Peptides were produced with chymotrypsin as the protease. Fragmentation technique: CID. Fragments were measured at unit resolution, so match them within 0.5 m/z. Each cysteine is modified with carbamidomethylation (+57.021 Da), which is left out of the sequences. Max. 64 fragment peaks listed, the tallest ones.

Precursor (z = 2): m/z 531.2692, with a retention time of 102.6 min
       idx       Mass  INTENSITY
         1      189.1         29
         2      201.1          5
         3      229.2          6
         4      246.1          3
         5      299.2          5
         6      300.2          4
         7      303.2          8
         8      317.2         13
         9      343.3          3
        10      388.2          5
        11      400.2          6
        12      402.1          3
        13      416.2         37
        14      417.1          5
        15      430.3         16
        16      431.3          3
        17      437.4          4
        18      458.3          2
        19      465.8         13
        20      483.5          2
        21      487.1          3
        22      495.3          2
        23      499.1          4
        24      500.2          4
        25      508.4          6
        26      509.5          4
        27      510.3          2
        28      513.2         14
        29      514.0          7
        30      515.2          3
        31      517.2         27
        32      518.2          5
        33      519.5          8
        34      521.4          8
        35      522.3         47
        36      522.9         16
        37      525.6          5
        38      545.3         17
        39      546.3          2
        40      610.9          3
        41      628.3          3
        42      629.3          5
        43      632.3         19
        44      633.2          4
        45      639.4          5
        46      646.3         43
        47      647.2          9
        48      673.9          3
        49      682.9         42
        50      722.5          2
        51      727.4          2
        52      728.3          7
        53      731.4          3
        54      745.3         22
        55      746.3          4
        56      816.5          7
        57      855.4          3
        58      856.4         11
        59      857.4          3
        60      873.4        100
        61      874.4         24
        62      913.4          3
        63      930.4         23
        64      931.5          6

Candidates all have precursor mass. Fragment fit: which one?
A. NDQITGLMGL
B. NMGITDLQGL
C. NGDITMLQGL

Result: B, NMGITDLQGL. b and y ions with a match: 4 for A, 14 for B and 8 for C.

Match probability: 0.99
Peaks accounted for:
b8: 873.4
p-H2O^2: 522.3
y6: 646.3
b4: 416.2
y2: 189.1
b5: 517.2
b8 isotope: 874.4
b9: 930.4
b7: 745.3
b6: 632.3
y5: 545.3
y4: 430.3
y3: 317.2
b8-NH3: 856.4
y6 isotope: 647.2
b3: 303.2
b7-NH3: 728.3
y8: 816.5
b9 isotope: 931.5
b2-NH3: 229.2
a4: 388.2
b4 isotope: 417.1
y3-H2O: 299.2
y6-NH3: 629.3
b5 isotope: 518.2
b5-H2O: 499.1
b7 isotope: 746.3
b6 isotope: 633.2
y6-H2O: 628.3
b9-NH3: 913.4
b8-H2O: 855.4
b8-NH3 isotope: 857.4
b2: 246.1
y4 isotope: 431.3
y5 isotope: 546.3
b7-H2O: 727.4